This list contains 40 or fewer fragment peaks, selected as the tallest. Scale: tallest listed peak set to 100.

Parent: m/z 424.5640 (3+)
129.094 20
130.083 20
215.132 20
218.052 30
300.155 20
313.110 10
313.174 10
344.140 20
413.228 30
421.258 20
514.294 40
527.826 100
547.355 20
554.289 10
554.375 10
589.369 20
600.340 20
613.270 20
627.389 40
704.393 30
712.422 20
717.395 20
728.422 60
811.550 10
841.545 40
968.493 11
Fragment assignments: 130.083 [y1-NH3] | 215.132 [int. IT] | 218.052 [b2] | 421.258 [y7^2+] | 514.294 [y4] | 527.826 [y10^2+] | 554.289 [b11-H2O^2+] | 627.389 [y5] | 728.422 [y6] | 841.545 [y7]
Top candidate: GC[+57.0215]GGVITLNRPK
Confidence in the match: 0.90
Not ruled out: none in contention
Elemental formula: C53H94N18O16S | Monoisotopic mass: 1270.6816 Da | Explained intensity: 57%

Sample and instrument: Enzymatic digestion was performed using trypsin.